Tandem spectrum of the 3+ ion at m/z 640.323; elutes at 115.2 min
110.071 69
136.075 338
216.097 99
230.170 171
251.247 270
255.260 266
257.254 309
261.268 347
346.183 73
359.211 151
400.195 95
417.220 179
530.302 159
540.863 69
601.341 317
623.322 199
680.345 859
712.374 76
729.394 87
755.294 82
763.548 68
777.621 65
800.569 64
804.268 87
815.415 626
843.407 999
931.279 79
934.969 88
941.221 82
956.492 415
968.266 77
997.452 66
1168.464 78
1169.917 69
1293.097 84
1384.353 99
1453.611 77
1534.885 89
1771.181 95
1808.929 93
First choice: (tmt)-EYTGYLM(ox)SQAIAGNR [firm]
Elemental formula: C80[13C]4H132N21[15N]O27S; Monoisotopic mass: 1917.9458 Da; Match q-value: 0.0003; From protein: Uncharacterized protein (MGAL_10B022570, A0A8B6FWD5); Residues the ladder does not order: Y2-T3, M7-S8, G13-R15
Peak assignments: 843.407 b5; 680.345 b4; 815.415 a5; 956.492 b6; 136.075 imm(Y); 601.341 y6; 623.322 b3; 417.220 y4; 230.170 whole tag; 530.302 y5; 359.211 b1; 216.097 int. SQ; 400.195 y4-NH3; 729.394 y7; 712.374 y7-NH3; 346.183 y3

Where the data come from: Derived from Mytilus galloprovincialis. Proteolytic enzyme: trypsin. MS used: LTQ Orbitrap Elite.